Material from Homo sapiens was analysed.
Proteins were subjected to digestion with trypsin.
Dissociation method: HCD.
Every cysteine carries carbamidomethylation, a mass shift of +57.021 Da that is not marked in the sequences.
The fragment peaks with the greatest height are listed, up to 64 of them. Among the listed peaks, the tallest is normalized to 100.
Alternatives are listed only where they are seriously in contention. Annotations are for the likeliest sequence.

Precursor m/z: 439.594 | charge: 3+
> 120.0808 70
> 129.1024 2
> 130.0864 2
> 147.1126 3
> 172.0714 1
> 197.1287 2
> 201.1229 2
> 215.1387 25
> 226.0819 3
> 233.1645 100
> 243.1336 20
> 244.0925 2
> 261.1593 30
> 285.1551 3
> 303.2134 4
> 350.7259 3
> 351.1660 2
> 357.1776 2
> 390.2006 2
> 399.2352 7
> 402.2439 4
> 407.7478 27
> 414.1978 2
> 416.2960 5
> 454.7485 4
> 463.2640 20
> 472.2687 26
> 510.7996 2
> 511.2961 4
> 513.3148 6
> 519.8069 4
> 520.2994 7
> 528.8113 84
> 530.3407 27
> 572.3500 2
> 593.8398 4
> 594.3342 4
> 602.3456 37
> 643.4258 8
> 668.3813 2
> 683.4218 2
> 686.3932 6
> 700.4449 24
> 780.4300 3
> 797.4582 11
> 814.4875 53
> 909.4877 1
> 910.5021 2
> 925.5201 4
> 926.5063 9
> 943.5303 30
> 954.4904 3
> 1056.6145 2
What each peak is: 147.1126 -> y1 | 303.2134 -> y2 | 416.2960 -> y3 | 530.3407 -> y4 | 643.4258 -> y5 | 700.4449 -> y6 | 350.7259 -> y6^2 | 814.4875 -> y7 | 407.7478 -> y7^2 | 943.5303 -> y8 | 472.2687 -> y8^2 | 1056.6145 -> y9 | 528.8113 -> y9^2 | 602.3456 -> y10^2 | 261.1593 -> b2 | 129.1024 -> y1-18 | 130.0864 -> y1-17 | 513.3148 -> y4-17 | 683.4218 -> y6-17 | 797.4582 -> y7-17 | 399.2352 -> y7-17^2 | 925.5201 -> y8-18 | 926.5063 -> y8-17 | 463.2640 -> y8-18^2 | 519.8069 -> y9-18^2 | 520.2994 -> y9-17^2 | 233.1645 -> a2 | 172.0714 -> NG internal | 215.1387 -> LE-28 internal | 226.0819 -> EN-18 internal | 243.1336 -> LE internal | 244.0925 -> EN internal | 285.1551 -> NGL internal | 357.1776 -> LEN internal | 390.2006 -> FLE internal | 414.1978 -> LENG internal | 120.0808 -> imm(F)
ID: LFLENGLNLRK [0.99]
Modified residues: none | Elemental formula: C60H101N17O16 | Monoisotopic mass: 1315.7612 Da | Explained intensity: 93% | Cleavages seen: 10 of 10 | Protein: Transient receptor potential cation channel subfamily M member 8 (TRPM8, Q7Z2W7) | Measured neutral mass: 1315.760 Da | Order not shown by the fragments: none